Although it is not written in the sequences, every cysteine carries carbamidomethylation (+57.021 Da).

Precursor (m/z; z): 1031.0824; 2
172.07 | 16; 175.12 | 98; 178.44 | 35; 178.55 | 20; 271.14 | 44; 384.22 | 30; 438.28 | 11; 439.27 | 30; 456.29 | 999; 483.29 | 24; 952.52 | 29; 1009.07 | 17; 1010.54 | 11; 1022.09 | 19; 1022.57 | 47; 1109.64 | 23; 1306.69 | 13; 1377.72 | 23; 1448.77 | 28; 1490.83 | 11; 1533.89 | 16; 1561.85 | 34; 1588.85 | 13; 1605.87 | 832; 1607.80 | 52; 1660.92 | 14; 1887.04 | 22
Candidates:
1) GNVIVIAATNRPNAVDPALR | 90%
Mods: none
Calculated mass: 2060.1491 Da
Precursor error: +0.6 ppm
Share of listed intensity explained: 93%
Cleavages seen: 7 of 19
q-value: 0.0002
Measured neutral mass: 2060.150 Da
Labelled peaks:
172.07 | 16 [b_2]; 175.12 | 98 [y_1]; 178.44 | 35 [?]; 178.55 | 20 [?]; 271.14 | 44 [b_3]; 384.22 | 30 [b_4]; 438.28 | 11 [y_4-H2O]; 439.27 | 30 [y_4-NH3]; 456.29 | 999 [y_4]; 483.29 | 24 [b_5]; 952.52 | 29 [y_9]; 1009.07 | 17 [?]; 1010.54 | 11 [?]; 1022.09 | 19 [?]; 1022.57 | 47 [precursor-NH3 2+]; 1109.64 | 23 [b_11]; 1306.69 | 13 [y_12-NH3]; 1377.72 | 23 [y_13-NH3]; 1448.77 | 28 [y_14-NH3]; 1490.83 | 11 [?]; 1533.89 | 16 [?]; 1561.85 | 34 [y_15-NH3]; 1588.85 | 13 [b_16-NH3]; 1605.87 | 832 [b_16]; 1607.80 | 52 [?]; 1660.92 | 14 [y_16-NH3]; 1887.04 | 22 [b_19]

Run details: Conditions of this sample: organism: Metallosphaera javensis and Candidatus Micrarchaeota ARM-1; material: whole cells; treatment: co-culture with symbiont ARM-1. The proteins were cleaved with trypsin. Instrument and fragmentation method: Orbitrap Exploris 480, HCD.